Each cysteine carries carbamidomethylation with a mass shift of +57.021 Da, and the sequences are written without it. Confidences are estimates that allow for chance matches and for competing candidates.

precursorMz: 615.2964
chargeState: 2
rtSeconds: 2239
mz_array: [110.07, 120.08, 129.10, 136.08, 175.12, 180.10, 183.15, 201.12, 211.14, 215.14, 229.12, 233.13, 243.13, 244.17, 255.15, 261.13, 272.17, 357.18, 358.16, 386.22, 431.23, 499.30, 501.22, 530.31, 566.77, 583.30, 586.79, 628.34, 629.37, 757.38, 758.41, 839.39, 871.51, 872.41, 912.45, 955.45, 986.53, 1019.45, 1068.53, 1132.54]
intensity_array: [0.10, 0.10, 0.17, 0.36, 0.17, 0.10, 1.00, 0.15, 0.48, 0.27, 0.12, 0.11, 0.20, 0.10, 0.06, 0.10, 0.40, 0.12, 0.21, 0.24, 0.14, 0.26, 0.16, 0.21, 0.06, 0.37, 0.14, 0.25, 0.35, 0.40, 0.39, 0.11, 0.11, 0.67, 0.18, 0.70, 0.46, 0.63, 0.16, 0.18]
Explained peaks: y1 +R (175.12), y2 +P (272.17), y3 +N (386.22), y4 +I (499.30), y5 +E (628.34), y6 +E (757.38), y7 +D (872.41), y8 +M(+15.99) (1019.45), y9 +L (1132.54), y9²⁺ (566.77), b2 +PL (211.14), y2-NH3 (255.15), y8-CH4SO (955.45), y8-H2O²⁺ (501.22), y9-CH4SO (1068.53), a2 (183.15), precursor-CH4SO²⁺ (583.30), int(EI-CO) (215.14), int(EI) (243.13), int(LM(+15.99)) (261.13), int(EIN) (357.18)
Candidate: PLM(+15.99)DEEINPR
Posterior probability: 99%
Mods: oxidation on M3
Elemental formula: C51H84N14O19S
Precursor error: +2.0 ppm
Bonds covered: 9 of 9
Protein: Orofacial cleft 1 candidate gene 1 protein (OFCC1, Q8IZS5)
Residues: 96-105

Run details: The sample material stems from Homo sapiens. Ions fragmented via HCD.